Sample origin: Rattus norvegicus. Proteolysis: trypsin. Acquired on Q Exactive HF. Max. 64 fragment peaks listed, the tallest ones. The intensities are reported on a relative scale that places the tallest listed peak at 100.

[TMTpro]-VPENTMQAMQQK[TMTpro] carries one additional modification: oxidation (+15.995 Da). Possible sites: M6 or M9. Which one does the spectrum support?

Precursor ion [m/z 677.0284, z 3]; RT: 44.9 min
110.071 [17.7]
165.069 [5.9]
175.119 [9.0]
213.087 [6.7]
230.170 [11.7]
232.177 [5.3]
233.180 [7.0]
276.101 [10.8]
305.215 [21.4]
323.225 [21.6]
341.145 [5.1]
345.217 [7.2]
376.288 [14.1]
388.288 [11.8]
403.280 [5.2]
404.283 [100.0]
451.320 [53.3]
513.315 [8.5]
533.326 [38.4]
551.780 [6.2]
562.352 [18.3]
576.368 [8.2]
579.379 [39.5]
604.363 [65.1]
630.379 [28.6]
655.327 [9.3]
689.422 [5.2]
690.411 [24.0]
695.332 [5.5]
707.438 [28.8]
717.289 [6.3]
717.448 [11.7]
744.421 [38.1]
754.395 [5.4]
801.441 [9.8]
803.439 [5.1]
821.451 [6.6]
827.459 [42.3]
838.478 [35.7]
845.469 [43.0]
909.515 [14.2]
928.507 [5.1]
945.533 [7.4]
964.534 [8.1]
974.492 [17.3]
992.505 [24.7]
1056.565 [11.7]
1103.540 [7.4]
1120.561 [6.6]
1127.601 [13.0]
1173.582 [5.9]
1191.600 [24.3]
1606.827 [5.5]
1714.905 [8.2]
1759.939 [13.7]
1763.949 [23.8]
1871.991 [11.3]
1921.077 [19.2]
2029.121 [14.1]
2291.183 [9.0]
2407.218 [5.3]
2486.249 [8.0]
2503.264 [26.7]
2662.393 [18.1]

Supporting ion data: y4 at 838.478, b6 at 992.505 and b8 at 1191.600. Fit: M6, not M9. The peptide is [TMTpro]-VPENTM[Oxidation]QAMQQK[TMTpro], with the modification on M6.

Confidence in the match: 98%
Ions assigned:
276.101: internal M[Oxidation]Q
305.215: whole tag
341.145: internal PEN
376.288: a1
404.283: b1
451.320: y1
562.352: y2-NH3
579.379: y2
630.379: b3
689.422: y3-H2O
690.411: y3-NH3
707.438: y3
717.289: internal PENTM[Oxidation]Q
744.421: b4
821.451: y4-NH3
827.459: b5-H2O
838.478: y4
845.469: b5
909.515: y5
928.507: b6-CH4SO
974.492: b6-H2O
992.505: b6
1056.565: b7-CH4SO
1103.540: b7-NH3
1120.561: b7
1127.601: b8-CH4SO
1173.582: b8-H2O
1191.600: b8